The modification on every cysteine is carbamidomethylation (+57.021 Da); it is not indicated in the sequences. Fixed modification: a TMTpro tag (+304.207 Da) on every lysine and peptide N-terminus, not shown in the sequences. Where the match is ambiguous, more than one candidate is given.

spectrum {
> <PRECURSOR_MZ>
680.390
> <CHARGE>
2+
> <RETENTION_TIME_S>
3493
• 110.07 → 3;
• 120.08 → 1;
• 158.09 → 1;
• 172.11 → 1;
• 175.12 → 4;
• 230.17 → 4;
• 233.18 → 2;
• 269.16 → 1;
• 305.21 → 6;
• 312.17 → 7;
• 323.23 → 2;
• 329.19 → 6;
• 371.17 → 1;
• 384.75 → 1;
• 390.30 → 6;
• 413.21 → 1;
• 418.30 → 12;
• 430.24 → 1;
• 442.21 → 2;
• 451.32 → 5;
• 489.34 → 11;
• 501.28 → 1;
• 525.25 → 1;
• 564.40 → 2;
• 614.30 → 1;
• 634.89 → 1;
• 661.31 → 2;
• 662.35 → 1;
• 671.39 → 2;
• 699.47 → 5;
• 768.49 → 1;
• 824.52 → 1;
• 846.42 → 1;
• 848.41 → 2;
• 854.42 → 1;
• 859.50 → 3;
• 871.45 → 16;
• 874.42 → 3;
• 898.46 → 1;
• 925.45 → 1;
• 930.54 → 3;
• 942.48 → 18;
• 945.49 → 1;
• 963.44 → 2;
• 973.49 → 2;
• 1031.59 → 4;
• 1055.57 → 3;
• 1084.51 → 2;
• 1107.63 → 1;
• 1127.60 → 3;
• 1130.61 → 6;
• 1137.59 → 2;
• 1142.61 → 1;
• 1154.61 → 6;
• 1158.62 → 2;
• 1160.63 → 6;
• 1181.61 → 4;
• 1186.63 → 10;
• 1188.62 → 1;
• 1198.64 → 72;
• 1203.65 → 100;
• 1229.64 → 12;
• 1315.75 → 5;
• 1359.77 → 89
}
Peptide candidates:
  IAPLCATPGR [99%]
Mods: only the fixed ones | Calculated monoisotopic mass: 1358.7665 Da | Share of listed intensity explained: 42% | Neutral mass: 1358.765 Da
Assignments: 1359.77 prec, 942.48 y(9), 871.45 y(8), 418.30 b(1), 489.34 b(2), 312.17 y(3)-NH3, 329.19 y(3), 305.21 tag ion, 390.30 a(1), 699.47 b(4), 175.12 y(1), 1031.59 b(7), 859.50 b(5), 930.54 b(6), 671.39 prec-H2O++, 661.31 y(6), 442.21 int. APLC, 501.28 y(5), 925.45 y(9)-NH3, 854.42 y(8)-NH3, 413.21 y(4)-NH3, 158.09 y(1)-NH3, 371.17 int. PLC, 430.24 y(4)

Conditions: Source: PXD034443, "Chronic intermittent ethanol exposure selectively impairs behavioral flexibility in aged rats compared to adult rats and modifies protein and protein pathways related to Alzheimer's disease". Sample species: Rattus norvegicus. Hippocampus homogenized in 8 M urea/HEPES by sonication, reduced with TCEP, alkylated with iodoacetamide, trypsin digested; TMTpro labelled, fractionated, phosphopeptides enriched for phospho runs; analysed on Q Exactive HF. Sample details: material: hippocampus; time: young adult (8 weeks old at start); tmt mix: ethanol gavage and water gavage rats; fraction: 12. The peptides come from proteins digested with trypsin. For these measurements the instrument was Q Exactive HF.